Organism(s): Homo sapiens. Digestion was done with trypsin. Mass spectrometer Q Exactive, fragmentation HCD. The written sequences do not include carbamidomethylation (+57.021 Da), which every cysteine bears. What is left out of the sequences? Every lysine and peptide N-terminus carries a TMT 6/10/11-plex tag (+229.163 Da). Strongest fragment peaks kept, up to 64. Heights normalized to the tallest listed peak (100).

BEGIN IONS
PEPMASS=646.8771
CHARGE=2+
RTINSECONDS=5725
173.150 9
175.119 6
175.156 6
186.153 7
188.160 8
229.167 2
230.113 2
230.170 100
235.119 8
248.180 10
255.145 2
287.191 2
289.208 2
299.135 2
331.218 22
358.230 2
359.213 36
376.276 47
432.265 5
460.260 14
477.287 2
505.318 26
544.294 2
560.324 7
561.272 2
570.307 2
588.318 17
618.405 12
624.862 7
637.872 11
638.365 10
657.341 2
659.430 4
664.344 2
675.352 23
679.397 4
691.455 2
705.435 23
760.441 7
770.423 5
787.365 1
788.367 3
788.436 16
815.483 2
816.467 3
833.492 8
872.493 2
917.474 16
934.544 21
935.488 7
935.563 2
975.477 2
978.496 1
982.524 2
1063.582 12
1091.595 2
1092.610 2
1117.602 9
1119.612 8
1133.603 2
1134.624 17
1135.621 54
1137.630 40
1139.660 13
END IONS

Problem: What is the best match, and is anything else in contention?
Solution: ETQSIEK
Certainty: confident, 99%

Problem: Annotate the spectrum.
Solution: 230.170 (tag ion), 376.276 (y1), 359.213 (b1), 505.318 (y2), 675.352 (b4), 705.435 (y4), 331.218 (a1), 934.544 (y6), 588.318 (b3), 917.474 (b6), 788.436 (b5), 460.260 (b2), 618.405 (y3), 637.872 (p-H2O++), 638.365 (p-NH3++), 833.492 (y5), 560.324 (a3), 760.441 (a5), 770.423 (b5-H2O), 432.265 (a2), 816.467 (y5-NH3), 570.307 (b3-H2O), 230.113 (internal TQ), 657.341 (b4-H2O), 815.483 (y5-H2O)

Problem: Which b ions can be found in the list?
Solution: b1, b2, b3, b4, b5 and b6.